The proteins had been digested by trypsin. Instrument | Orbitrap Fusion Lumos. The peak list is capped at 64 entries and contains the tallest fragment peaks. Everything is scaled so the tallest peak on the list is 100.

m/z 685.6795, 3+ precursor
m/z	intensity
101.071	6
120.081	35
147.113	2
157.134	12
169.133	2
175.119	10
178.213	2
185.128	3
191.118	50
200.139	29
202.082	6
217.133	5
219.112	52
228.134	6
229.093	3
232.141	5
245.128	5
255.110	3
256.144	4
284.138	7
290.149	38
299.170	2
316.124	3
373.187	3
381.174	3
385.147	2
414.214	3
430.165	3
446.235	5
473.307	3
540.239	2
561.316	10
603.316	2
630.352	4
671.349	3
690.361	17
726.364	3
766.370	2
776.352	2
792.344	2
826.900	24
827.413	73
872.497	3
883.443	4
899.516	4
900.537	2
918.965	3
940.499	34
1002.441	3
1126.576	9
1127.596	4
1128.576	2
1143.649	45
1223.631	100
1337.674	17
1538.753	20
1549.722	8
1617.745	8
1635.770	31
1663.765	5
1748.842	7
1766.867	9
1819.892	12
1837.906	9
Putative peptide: AFAINSNNPWLHEC[+57.0215]LIR [secure]
Mods: carbamidomethylation on C14
Theoretical neutral mass: 2054.0156 Da
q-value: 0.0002
Observed mass: 2054.017 Da
Explained peaks:
175.12,y1 +R
561.32,y4 +C[+57.0215]LI
690.36,y5 +E
827.41,y6 +H
414.21,y6++
940.50,y7 +L
1126.58,y8 +W
1223.63,y9 +P
1337.67,y10 +N
726.36,y11++ +N
1538.75,y12 +S
826.90,y13++ +N
883.44,y14++ +I
918.97,y15++ +A
219.11,b2 +AF
290.15,b3 +A
603.32,y9-H2O++
1635.77,y13-NH3
1748.84,y14-NH3
1819.89,y15-NH3
191.12,a2
157.13,internal AI-CO
185.13,internal AI
200.14,internal IN-CO
202.08,internal NS
228.13,internal IN
229.09,internal NN
256.14,internal PW-CO
284.14,internal PW
299.17,internal AIN
316.12,internal NSN
430.17,internal NSNN
120.08,imm. F